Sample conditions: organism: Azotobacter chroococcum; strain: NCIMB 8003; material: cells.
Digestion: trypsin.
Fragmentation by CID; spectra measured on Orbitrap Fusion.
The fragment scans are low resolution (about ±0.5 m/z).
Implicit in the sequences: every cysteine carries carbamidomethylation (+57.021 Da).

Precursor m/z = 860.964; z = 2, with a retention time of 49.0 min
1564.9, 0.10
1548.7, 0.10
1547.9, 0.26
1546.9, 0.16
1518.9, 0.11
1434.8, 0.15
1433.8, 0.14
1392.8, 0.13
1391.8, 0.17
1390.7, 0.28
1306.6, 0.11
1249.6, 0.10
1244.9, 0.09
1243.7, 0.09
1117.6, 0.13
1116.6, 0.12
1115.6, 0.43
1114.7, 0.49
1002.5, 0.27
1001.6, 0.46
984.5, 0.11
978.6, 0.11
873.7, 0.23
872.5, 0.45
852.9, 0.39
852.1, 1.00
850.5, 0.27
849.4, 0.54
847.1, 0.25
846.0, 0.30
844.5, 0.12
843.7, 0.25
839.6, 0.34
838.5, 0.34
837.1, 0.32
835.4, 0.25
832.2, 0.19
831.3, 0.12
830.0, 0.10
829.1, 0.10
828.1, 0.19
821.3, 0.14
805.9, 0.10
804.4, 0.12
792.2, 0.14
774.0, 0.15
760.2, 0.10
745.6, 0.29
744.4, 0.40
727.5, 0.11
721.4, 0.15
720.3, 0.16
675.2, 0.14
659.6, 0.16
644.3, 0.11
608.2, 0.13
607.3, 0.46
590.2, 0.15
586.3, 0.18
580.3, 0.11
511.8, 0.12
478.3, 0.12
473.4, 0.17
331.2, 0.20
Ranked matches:
  SSRFELEQGTLGQIR	99%
Molecular formula: C73H121N23O25
Calculated mass: 1719.8904 Da
Intensity explained: 53%
Bond coverage: 10 of 14
Order taken from the database: G9-T10, G12-Q13, I14-R15
Peak assignments: 331.2 is b3, 473.4 is y4, 478.3 is b4, 586.3 is y5, 607.3 is b5, 608.2 is b5 13C, 720.3 is b6, 744.4 is y7, 774.0 is y13(2+) or b14(2+), 849.4 is b7, 850.5 is b7 13C, 852.1 is p-18(2+), 872.5 is y8, 873.7 is y8 13C, 984.5 is y9-17, 1001.6 is y9, 1002.5 is y9 13C, 1114.7 is y10, 1115.6 is y10 13C, 1117.6 is b10-18, 1243.7 is y11, 1390.7 is y12, 1391.8 is y12 13C, 1433.8 is b13, 1434.8 is b13 13C, 1546.9 is y13